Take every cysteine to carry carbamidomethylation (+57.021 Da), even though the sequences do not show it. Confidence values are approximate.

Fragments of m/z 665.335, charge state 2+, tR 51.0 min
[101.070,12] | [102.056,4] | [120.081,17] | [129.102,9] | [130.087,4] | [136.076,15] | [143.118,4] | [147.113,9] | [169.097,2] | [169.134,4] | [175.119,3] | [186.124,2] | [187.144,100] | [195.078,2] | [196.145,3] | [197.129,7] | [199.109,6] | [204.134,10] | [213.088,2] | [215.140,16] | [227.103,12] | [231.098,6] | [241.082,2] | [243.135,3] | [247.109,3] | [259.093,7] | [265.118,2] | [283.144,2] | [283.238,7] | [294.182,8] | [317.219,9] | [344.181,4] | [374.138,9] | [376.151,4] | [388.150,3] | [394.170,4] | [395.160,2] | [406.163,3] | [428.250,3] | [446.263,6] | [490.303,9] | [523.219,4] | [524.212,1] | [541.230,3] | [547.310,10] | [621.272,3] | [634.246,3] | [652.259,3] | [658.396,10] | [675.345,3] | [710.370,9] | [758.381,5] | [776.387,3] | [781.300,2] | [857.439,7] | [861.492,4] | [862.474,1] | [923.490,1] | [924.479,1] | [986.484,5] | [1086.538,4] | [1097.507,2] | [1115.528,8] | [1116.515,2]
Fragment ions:
y1 147.113
y2 204.134
y3 317.219
y4 446.263
y5 547.310
y6 710.370
y7 857.439
y8 986.484
y9 1115.528
b2 215.140
b3 344.181
y1-H2O 129.102
y1-NH3 130.087
y2-H2O 186.124
y4-H2O 428.250
y9-H2O 1097.507
b2-H2O 197.129
a2 187.144
TE-H2O internal 213.088
TE internal 231.098
EE-H2O internal 241.082
IE internal 243.135
YT-H2O internal 247.109
EE internal 259.093
YT internal 265.118
EEF-H2O internal 388.150
EEF internal 406.163
EFYT internal 541.230
immonium E 102.056
immonium F 120.081
immonium Y 136.076
Candidate peptides:
  TIEEFYTELGK [0.99]
PTMs: none; Chemical formula: C61H92N12O21; Matched intensity: 67%; Bonds covered: 9 of 10; Protein match: Trypsin domain/PDZ (TPE_2201, S5ZWC2); Measured neutral mass: 1328.655 Da; Order not shown by the fragments: T1-I2

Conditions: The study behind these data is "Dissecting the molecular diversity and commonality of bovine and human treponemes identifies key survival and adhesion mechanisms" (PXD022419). Sample conditions: organism: Treponema pedis; material: cell pellet. Digestion protease: trypsin. Acquired on Q Exactive.